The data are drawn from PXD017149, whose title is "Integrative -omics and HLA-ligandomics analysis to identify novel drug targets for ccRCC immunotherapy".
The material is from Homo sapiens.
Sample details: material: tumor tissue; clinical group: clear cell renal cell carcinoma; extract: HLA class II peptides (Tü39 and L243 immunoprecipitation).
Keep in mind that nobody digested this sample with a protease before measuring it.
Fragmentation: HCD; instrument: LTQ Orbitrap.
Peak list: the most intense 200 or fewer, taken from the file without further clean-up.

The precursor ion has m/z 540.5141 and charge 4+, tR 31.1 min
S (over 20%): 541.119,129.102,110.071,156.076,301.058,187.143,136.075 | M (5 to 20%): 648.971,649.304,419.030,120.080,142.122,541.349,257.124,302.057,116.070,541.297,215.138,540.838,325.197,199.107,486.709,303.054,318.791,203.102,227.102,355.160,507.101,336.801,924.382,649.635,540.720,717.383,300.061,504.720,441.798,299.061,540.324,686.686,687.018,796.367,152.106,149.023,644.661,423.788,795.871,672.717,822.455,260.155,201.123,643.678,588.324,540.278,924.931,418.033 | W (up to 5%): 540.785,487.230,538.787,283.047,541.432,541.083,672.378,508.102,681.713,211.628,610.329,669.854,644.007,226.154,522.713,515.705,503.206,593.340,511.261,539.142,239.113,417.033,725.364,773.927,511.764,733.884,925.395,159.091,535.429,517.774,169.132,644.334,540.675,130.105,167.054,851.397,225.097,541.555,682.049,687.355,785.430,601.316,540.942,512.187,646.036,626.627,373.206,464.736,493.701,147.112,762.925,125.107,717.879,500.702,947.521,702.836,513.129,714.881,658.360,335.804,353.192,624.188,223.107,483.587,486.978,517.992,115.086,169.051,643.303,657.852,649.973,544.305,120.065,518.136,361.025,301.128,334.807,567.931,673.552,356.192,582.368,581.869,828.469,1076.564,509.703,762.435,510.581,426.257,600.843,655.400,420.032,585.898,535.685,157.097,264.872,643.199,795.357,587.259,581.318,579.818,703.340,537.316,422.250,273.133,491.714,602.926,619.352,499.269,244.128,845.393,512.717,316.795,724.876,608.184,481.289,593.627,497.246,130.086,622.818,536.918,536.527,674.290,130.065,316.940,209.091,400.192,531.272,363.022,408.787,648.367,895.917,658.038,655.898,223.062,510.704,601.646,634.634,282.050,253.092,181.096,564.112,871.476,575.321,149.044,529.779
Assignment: LTPEQWKSHKSYSCQVTH
Confidence in the match: 90%
Mods: none
Calculated mass: 2158.0266 Da
Mass error: +0.3 ppm
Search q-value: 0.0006
Protein: Immunoglobulin lambda constant 3 (IGLC3, P0DOY3)
Location: 74-91
Taxon: Homo sapiens
Precursor neutral mass: 2158.027 Da
Residues the ladder does not order: L1-T2, P3-Q5, K7-K10, S11-Y12, C14-Q15
Marked peaks:
  110.071 immonium H
  136.075 immonium Y
  156.076 y1
  159.091 immonium W
  187.143 a2
  215.138 b2
  239.113 y2-H2O
  257.124 y2
  353.192 int(KSH)
  355.160 int(PEQ)
  356.192 y3
  481.289 int(KSHK)
  486.978 y16⁴⁺
  487.230 y16⁴⁺ iso1
  587.259 y5
  648.971 y16³⁺
  649.304 y16³⁺ iso1
  649.635 y16³⁺ iso2
  649.973 y16³⁺ iso3
  674.290 y6
  702.836 y12²⁺
  703.340 y12²⁺ iso1
  795.871 y13²⁺
  796.367 y13²⁺ iso1
  851.397 y14-NH3²⁺
  924.382 y8